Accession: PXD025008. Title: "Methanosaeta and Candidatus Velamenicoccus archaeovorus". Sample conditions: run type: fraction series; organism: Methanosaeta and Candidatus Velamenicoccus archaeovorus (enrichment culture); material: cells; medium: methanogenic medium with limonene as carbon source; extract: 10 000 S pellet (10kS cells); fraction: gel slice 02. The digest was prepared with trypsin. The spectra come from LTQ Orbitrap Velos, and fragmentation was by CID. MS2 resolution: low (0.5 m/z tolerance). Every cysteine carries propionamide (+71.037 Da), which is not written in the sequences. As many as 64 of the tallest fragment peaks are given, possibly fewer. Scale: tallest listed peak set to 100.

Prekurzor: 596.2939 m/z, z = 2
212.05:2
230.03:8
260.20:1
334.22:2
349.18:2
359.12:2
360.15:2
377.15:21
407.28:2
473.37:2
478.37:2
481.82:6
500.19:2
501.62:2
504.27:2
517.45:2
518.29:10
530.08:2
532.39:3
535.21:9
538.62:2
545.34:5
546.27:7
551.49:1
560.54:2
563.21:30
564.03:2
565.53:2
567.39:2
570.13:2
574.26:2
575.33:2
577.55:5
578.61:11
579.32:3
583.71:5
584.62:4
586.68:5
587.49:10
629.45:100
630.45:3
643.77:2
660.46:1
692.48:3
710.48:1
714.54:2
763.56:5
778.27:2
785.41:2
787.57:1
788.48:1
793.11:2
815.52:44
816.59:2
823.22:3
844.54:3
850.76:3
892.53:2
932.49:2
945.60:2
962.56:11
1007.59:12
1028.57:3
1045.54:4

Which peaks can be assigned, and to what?
532.39 y5; 629.45 y6; 815.52 y7; 962.56 y8; 481.82 y8^2; 230.03 b2; 377.15 b3; 563.21 b4; 932.49 b8; 1045.54 b9; 945.60 y8-NH3; 360.15 b3-NH3; 545.34 b4-H2O; 546.27 b4-NH3; 1028.57 b9-NH3; 535.21 a4; 587.49 parent-H2O^2; 564.03 b4 isotope; 630.45 y6 isotope; 816.59 y7 isotope

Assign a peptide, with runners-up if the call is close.
1) DNFWPSNAIK (99%)

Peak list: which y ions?
y5, y6, y7 and y8.

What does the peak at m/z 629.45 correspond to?
m/z 629.45, ion y6, the last 6 residues (PSNAIK), charge 1+.